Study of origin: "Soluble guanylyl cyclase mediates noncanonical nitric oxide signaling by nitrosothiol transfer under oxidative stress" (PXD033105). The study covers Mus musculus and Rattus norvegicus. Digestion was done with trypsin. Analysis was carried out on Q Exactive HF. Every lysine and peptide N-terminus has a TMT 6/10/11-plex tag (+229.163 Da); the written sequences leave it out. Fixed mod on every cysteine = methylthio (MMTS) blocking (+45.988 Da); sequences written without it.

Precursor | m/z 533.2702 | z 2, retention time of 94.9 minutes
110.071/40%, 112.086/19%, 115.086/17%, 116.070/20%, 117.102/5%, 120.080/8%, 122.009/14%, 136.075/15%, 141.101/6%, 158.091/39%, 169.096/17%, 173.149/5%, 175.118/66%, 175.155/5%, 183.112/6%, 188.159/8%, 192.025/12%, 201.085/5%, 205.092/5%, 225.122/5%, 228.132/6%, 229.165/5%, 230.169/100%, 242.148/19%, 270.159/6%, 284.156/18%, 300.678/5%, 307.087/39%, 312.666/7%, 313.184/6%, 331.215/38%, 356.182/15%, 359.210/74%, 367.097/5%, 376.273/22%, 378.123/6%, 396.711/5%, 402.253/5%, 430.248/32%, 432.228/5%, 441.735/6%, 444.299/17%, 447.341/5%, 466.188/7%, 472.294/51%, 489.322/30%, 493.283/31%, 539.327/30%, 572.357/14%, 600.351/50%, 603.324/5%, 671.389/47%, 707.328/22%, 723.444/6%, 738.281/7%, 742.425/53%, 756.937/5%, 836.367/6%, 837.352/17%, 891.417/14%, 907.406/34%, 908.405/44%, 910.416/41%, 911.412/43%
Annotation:
- imm R-NH3, 112.086
- y1-NH3, 158.091
- y1, 175.118
- intact tag, 230.169
- int LQ, 242.148
- y2-NH3, 307.087
- int LQA, 313.184
- a1, 331.215
- b1, 359.210
- y3-NH3, 378.123
- a2, 444.299
- y4, 466.188
- b2, 472.294
- a3, 572.357
- b3, 600.351
- b4, 671.389
- y6, 707.328
- b5, 742.425
- b6, 891.417
Likeliest peptide: ELQAACR, 0.99
Modified residues: only the fixed ones
Molecular formula: C40[13C]4H77N12[15N]O13S2
Theoretical neutral mass: 1064.5310 Da
Error: -4.8 ppm
Order not shown by the fragments: none